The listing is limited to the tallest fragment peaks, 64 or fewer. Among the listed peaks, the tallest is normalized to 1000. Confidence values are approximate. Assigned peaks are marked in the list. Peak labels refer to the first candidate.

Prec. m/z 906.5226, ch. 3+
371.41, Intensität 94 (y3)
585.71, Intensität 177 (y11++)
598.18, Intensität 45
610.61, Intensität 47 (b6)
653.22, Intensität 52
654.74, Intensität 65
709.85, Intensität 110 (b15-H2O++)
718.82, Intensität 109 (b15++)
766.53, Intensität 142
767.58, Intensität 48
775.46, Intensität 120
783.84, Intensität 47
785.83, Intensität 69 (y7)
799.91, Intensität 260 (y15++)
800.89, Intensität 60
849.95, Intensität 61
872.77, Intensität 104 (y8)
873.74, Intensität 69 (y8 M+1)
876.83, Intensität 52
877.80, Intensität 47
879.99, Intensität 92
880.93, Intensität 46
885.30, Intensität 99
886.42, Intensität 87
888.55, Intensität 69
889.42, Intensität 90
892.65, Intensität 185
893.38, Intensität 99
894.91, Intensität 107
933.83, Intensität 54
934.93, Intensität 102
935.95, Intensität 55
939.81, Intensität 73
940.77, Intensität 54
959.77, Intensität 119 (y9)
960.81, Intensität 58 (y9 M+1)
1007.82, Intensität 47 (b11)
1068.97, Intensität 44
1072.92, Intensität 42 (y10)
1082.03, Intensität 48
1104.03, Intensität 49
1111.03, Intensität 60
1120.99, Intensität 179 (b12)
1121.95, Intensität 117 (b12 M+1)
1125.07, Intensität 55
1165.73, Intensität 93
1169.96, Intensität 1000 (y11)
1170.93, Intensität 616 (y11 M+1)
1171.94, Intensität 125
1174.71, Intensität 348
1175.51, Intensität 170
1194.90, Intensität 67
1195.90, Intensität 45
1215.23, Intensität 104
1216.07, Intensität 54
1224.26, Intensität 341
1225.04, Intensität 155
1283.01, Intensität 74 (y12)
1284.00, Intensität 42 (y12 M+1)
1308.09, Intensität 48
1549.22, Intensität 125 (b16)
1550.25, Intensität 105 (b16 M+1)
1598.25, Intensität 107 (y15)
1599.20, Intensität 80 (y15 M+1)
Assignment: IIKPSAPAAASLPAFIPLSSSDLVVPR
Confidence: highly likely
Formula: C126H209N31O35
Calculated monoisotopic mass: 2716.5527 Da
Precursor error: -2.5 ppm
Bond coverage: 10 of 26
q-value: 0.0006
Species: Selaginella moellendorffii
Precursor neutral mass: 2716.546 Da
Order not fixed by the main ion series: I1-A6, P7-S11, P13-F15, S21-V24, V25-R27

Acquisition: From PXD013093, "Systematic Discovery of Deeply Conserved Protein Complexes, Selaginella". The origin of the sample is Selaginella moellendorffii. Enzyme: trypsin. Instrument used: Orbitrap Fusion Lumos. Fragment tolerance: 0.5 m/z.